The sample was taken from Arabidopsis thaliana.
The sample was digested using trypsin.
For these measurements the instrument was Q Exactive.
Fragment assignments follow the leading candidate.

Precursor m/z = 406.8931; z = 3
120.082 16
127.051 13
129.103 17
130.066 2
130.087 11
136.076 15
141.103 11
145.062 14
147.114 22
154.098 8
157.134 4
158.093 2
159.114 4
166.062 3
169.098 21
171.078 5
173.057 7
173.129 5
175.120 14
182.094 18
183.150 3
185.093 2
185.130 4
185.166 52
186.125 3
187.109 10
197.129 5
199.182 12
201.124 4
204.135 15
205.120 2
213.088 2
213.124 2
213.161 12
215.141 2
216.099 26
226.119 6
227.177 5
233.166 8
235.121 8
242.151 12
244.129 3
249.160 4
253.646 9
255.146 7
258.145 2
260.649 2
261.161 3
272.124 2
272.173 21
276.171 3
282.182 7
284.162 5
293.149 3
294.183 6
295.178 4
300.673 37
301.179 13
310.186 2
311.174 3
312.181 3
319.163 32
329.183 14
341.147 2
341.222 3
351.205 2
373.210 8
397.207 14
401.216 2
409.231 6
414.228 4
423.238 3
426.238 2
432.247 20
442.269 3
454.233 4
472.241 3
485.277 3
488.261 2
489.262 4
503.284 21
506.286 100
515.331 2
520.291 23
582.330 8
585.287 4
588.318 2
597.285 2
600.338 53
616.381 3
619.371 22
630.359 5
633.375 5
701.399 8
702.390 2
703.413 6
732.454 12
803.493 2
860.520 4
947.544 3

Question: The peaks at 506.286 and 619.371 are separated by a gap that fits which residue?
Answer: The gap amounts to 113.085; the matching residue is leucine or isoleucine (L/I) at residue mass 113.084.

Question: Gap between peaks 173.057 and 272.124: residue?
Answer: The gap equals 99.067 and corresponds to valine (V), which has a residue mass of 99.068.

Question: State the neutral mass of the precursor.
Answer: 1217.657 Da, i.e. (m/z − 1.00728) × 3.

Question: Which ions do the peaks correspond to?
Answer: 145.062 -> a2, 158.093 -> y1-NH3, 173.057 -> b2, 175.120 -> y1, 205.120 -> y3(2+), 216.099 -> internal-SGA, 242.151 -> internal-GAL, 244.129 -> a3, 253.646 -> y4(2+), 255.146 -> y2-NH3, 272.124 -> b3, 272.173 -> y2, 310.186 -> y5(2+), 329.183 -> internal-SGAL, 341.147 -> b4-H2O, 401.216 -> precursor-NH3(3+), 409.231 -> y3, 489.262 -> y4-NH3, 506.286 -> y4, 619.371 -> y5, 732.454 -> y6, 803.493 -> y7, 860.520 -> y8, 947.544 -> y9

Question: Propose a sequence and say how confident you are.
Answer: GDVSGALLPHPR, high

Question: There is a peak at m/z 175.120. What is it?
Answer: The peak at m/z 175.120 comes from y1, that is, the last residue (R), charge 1+.

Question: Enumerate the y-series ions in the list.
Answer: y1, y2, y3, y4, y5, y6, y7, y8 and y9.